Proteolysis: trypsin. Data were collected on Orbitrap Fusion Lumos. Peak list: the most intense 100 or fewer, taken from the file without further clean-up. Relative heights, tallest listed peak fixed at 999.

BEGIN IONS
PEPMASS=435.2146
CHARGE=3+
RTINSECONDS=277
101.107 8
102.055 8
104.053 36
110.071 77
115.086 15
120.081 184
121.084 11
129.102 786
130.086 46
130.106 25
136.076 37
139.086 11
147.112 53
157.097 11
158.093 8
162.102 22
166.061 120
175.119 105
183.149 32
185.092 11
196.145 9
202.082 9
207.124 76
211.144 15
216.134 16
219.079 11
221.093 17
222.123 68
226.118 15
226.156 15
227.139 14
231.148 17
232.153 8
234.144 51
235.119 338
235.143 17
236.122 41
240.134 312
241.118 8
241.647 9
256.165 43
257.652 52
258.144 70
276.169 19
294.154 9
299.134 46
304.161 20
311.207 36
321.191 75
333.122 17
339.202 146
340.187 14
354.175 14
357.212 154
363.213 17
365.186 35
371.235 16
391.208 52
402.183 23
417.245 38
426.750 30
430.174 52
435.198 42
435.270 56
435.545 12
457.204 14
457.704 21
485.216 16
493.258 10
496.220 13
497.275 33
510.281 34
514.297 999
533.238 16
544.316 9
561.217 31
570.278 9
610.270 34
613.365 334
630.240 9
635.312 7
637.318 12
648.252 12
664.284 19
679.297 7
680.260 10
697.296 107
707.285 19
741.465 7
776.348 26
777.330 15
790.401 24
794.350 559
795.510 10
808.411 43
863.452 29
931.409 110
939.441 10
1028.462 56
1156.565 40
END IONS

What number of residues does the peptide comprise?
Its length is 11 residues.

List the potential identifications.
FKPHPSNMMSK [near certain]

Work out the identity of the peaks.
K immonium (101.11) | M immonium (104.05) | H immonium (110.07) | F immonium (120.08) | F immonium+i (121.08) | y1-18 (129.10) | y1-17 (130.09) | y1-18+i (130.11) | y1 (147.11) | y2-18 (216.13) | y2 (234.14) | b2 (276.17) | internal PSN (299.13) | internal SNM (333.12) | internal KPH (363.21) | y3 (365.19) | internal PSNM (430.17) | y8-18^2 (457.20) | b4-17 (493.26) | y4 (496.22) | b4 (510.28) | internal PSNMM (561.22) | y5 (610.27) | internal PHPSNM (664.28) | y6 (697.30) | y7-18 (776.35) | y7-17 (777.33) | b7-18 (790.40) | y7 (794.35) | b7 (808.41) | y8 (931.41) | b8 (939.44) | y9 (1028.46) | y10 (1156.57)

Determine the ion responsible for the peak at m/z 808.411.
At m/z 808.411 the ion is b7, which denotes the first 7 residues (FKPHPSN), charge 1+.

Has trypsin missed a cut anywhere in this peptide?
Missed sites: 0.

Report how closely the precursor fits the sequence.
Theoretical m/z = 435.2144, thus error = +0.5 ppm.

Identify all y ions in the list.
y1, y2, y3, y4, y5, y6, y7, y8, y9 and y10.